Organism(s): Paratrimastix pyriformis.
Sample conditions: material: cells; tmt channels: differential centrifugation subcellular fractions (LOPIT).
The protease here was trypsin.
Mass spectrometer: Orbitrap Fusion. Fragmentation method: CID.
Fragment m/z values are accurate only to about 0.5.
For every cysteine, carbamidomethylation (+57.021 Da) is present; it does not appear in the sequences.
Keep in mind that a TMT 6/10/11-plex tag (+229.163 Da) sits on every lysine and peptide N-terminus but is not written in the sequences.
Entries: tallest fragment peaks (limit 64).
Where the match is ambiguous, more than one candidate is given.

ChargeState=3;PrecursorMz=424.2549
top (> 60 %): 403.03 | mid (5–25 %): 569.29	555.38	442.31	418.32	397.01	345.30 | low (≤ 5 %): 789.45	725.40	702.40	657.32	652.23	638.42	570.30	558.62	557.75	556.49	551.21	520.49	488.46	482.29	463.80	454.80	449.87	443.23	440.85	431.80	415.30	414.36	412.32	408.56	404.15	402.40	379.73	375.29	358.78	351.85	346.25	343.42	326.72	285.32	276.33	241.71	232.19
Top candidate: LVLM(ox)SHLGR, confident
Chemical formula: C53[13C]4H100N15[15N]O14S; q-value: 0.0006; Source protein: Phosphoglycerate kinase (PGK, A0SNX2); Protein positions: 55-63; Measured neutral mass: 1269.743 Da
Labelled peaks: 232.19 y2; 241.71 y4(2+); 285.32 y5(2+); 345.30 y3; 351.85 b4(2+); 358.78 y6(2+); 415.30 y7(2+); 418.32 precursor-18(3+); 442.31 b2; 443.23 b2 iso1; 463.80 b6(2+); 482.29 y4; 555.38 b3; 556.49 b3 iso1; 569.29 y5; 570.30 y5 iso1